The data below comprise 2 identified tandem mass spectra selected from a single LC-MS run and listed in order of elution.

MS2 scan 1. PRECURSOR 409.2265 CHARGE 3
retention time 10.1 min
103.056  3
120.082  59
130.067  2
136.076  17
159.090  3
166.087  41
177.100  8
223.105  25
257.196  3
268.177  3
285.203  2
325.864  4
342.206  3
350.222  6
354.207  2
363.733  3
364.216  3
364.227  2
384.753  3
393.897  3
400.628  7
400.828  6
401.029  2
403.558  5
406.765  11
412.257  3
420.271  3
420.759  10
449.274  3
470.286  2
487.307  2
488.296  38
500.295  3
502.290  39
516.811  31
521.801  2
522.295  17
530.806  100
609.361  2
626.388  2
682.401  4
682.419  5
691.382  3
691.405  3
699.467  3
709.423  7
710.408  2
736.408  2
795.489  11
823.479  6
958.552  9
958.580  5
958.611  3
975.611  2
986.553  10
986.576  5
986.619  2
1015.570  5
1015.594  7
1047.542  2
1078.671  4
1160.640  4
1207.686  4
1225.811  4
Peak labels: y(1) +F = 166.087 | y(2) +G = 223.105 | b(2) +KR = 285.203 | b(4) +QG = 470.286 | b(5) +R = 626.388 | b(6)++ +T = 364.216 | b(7)++ +L = 420.759 | b(8)++ +Y = 502.290 | b(9)++ +G = 530.806 | b(2)-NH3 = 268.177 | b(5)-NH3 = 609.361 | b(6)-H2O = 709.423 | b(6)-NH3 = 710.408 | b(7)-NH3 = 823.479 | b(8)-NH3 = 986.553 | b(9)-H2O++ = 521.801 | b(9)-NH3++ = 522.295 | p-NH3+++ = 403.558 | F immonium = 120.082 | Y immonium = 136.076
Assignment: KRQGRTLYGF [0.98]
Calculated monoisotopic mass: 1224.6727 Da
Mass error: -12.3 ppm
Matched intensity: 60%
Measured neutral mass: 1224.658 Da

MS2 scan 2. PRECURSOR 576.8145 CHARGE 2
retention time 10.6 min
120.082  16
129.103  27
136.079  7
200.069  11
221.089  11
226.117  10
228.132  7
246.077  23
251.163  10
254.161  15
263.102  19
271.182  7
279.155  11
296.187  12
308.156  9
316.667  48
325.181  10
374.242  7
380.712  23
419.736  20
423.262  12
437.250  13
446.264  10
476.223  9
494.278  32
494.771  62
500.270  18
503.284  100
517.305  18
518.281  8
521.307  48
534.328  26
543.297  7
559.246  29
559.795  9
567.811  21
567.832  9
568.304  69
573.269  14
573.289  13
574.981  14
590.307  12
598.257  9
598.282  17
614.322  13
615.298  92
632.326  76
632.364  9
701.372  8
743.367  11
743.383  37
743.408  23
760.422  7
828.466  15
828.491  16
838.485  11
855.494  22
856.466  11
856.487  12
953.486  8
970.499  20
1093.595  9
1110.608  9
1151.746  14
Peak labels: y(4) = 521.307 | b(4) = 517.305 | b(5) +D = 632.326 | b(5)++ = 316.667 | b(6) +K = 760.422 | b(6)++ = 380.712 | b(8)++ +LN = 494.278 | y(2)-NH3 = 263.102 | b(2)-NH3 = 296.187 | b(4)-NH3 = 500.270 | b(5)-H2O = 614.322 | b(5)-NH3 = 615.298 | b(5)-NH3++ = 308.156 | b(7)-H2O = 855.494 | b(7)-NH3 = 856.487 | p-H2O++ = 567.811 | p-NH3++ = 568.304 | int. LN = 228.132 | int. RFGD = 476.223 | F immonium = 120.082
Assignment: RRFGDKLNF [0.90]
Calculated monoisotopic mass: 1151.6200 Da
Mass error: -4.8 ppm
Matched intensity: 44%
Measured neutral mass: 1151.614 Da

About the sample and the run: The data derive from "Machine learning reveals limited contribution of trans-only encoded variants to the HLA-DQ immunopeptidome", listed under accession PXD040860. The sample was prepared from Homo sapiens. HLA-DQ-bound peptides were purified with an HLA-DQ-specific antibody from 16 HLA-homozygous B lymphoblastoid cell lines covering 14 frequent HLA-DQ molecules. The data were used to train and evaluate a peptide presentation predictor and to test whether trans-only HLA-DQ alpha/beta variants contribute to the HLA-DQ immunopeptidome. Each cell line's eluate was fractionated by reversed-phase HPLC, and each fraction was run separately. The analysis was done without digesting the sample with a protease. Recorded on TripleTOF 5600.